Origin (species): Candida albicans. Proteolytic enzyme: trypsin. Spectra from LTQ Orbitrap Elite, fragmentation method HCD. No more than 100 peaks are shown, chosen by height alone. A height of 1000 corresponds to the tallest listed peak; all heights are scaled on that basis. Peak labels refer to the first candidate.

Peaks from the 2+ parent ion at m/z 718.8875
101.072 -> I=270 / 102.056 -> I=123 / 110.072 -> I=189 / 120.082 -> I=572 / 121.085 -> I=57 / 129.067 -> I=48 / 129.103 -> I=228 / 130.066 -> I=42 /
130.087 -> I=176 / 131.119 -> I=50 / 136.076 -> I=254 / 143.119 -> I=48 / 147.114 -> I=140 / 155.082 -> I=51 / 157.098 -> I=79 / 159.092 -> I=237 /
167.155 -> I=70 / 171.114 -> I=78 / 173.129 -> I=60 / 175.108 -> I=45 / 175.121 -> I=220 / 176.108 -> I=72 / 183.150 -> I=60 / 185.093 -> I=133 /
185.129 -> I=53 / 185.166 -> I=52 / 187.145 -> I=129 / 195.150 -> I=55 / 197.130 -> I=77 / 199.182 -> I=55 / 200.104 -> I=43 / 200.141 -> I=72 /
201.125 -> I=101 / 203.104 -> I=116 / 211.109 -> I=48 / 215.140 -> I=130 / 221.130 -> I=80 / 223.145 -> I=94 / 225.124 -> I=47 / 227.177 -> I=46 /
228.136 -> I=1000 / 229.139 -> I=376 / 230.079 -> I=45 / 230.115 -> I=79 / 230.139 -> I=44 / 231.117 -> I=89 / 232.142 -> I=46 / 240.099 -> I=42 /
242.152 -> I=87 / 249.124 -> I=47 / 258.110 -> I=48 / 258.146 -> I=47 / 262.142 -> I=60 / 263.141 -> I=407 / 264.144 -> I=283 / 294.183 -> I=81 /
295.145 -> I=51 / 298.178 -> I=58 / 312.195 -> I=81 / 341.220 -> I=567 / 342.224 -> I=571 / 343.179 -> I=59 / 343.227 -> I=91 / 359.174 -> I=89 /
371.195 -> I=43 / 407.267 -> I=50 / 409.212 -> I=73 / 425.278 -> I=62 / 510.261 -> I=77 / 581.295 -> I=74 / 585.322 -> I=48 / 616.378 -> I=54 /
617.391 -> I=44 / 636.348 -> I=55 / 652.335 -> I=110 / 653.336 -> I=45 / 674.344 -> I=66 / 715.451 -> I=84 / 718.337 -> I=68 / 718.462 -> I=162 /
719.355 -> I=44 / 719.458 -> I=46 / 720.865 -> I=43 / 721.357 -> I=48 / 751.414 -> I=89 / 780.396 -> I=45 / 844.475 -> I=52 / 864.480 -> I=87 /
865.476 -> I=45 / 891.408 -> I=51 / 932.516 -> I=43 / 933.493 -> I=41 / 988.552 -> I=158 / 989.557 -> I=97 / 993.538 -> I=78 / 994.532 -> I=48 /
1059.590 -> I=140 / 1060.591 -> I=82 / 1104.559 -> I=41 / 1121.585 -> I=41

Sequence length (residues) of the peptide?
13 residues in total.

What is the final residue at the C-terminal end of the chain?
That is lysine (K).

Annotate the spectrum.
147.114 (y1), 262.142 (y2), 409.212 (y3), 510.261 (y4), 581.295 (y5), 652.335 (y6), 751.414 (y7), 864.480 (y8), 993.538 (y9), 1121.585 (y10), 203.104 (b2), 129.103 (y1-H2O), 130.087 (y1-NH3), 1104.559 (y10-NH3), 185.093 (b2-H2O), 298.178 (b3-H2O), 175.108 (a2), 101.072 (immonium Q), 102.056 (immonium E), 120.082 (immonium F), 121.085 (immonium F iso1), 653.336 (y6 iso1), 994.532 (y9 iso1)

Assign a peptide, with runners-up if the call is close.
TTLQELVAATFDK
Estimated confidence: confident, 99%

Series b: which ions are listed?
b2.

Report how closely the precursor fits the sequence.
The deviation from the calculated m/z of 718.8852 is +3.2 ppm.